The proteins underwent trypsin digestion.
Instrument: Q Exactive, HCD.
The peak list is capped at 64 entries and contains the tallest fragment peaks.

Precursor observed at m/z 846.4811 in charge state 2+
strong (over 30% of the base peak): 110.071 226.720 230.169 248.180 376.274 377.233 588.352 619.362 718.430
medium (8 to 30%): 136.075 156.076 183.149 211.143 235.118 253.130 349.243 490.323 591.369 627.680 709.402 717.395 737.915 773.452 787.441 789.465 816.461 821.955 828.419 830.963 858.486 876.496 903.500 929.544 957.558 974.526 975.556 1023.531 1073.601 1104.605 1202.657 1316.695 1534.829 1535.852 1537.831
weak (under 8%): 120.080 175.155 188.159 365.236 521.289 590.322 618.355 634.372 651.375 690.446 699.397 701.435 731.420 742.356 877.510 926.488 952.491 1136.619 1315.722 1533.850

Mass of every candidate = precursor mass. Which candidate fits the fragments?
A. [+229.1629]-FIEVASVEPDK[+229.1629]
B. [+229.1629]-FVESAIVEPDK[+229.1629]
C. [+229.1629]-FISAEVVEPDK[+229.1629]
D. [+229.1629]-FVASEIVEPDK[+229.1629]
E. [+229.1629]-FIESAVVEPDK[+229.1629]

A; [+229.1629]-FIEVASVEPDK[+229.1629].

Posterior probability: 99%
Annotated peaks: 120.080 Imm-F, 230.169 cleaved tag, 349.243 a1, 376.274 y1, 377.233 b1, 490.323 b2, 588.352 y3, 591.369 a3, 619.362 b3, 717.395 y4, 718.430 b4, 789.465 b5, 816.461 y5, 858.486 b6-H2O, 876.496 b6, 877.510 b6 isotope, 903.500 y6, 957.558 b7-H2O, 974.526 y7, 975.556 b7, 1073.601 y8, 1104.605 b8, 1315.722 y10, 1316.695 b10